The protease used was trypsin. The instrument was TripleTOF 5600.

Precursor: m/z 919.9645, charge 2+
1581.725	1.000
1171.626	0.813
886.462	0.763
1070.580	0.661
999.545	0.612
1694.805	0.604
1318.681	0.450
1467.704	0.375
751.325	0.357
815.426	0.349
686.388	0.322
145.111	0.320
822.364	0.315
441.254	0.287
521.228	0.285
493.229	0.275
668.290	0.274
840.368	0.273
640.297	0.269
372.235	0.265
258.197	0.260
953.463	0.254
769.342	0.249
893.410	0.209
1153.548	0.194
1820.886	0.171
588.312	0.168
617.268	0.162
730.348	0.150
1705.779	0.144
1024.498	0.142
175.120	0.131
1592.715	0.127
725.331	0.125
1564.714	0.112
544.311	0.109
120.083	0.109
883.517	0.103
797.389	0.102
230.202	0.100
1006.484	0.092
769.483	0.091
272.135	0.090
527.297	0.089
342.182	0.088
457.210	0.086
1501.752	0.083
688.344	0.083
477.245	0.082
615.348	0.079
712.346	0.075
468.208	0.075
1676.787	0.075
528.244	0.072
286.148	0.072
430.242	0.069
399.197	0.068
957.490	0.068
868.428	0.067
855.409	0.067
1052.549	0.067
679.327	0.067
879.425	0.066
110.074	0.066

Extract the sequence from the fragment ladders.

The precursor at m/z 919.9645, charge 2+, has a neutral mass of 1837.914 Da.

From a start of water plus a proton (19.018), the y ions read from the C-terminal end:
y1 175.120: +156.102 = R
y(n) 544.311: +369.191 = residues not identified by this step
y(n) 615.348: +71.037 = A
y(n) 686.388: +71.040 = A
y(n) 815.426: +129.038 = E
y(n) 886.462: +71.036 = A
y(n) 999.545: +113.083 = L/I
y(n) 1070.580: +71.035 = A
y(n) 1171.626: +101.046 = T
y(n) 1318.681: +147.055 = F
y(n) 1581.725: +263.044 = possibly C(+45.99) + N (order not shown)
Step from the last y ion to MH+: 257.20 = L/I with the terminal +144.10

b ladder from the N-terminus, baseline proton = 1.007:
b1 258.197: +257.190 = L/I with the terminal +144.10
b2 372.235: +114.038 = N
b3 521.228: +148.993 = C(+45.99)
b4 668.290: +147.062 = F
b5 769.342: +101.052 = T
b6 840.368: +71.026 = A
b7 953.463: +113.095 = L/I
b8 1024.498: +71.035 = A
b9 1153.548: +129.050 = E

Combined: (itraq4)-LNC(mmts)FTALAEAA(369.191 Da)R. These steps give only the mass of each gap. Read L as L or I.

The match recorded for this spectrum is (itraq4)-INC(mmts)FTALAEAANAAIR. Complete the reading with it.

369.191: NAAI, 369.201 by calculation
Its calculated mass is 1837.930 Da, and the precursor gives 1837.914.

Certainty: almost certain
Ions assigned:
y1	175.120
y5	544.311
y6	615.348
y7	686.388
y8	815.426
y9	886.462
y10	999.545
y11	1070.580
y12	1171.626
y13	1318.681
y14	1467.704
y15	1581.725
b1	258.197
b2	372.235
b3	521.228
b4	668.290
b5	769.342
b6	840.368
b7	953.463
b8	1024.498
b9	1153.548
y5-NH3	527.297
y14-H2O^2+	725.331
y15-NH3	1564.714
b5-H2O	751.325
b6-H2O	822.364
b8-H2O	1006.484
a1	230.202
a3	493.229
a4	640.297
immonium F	120.083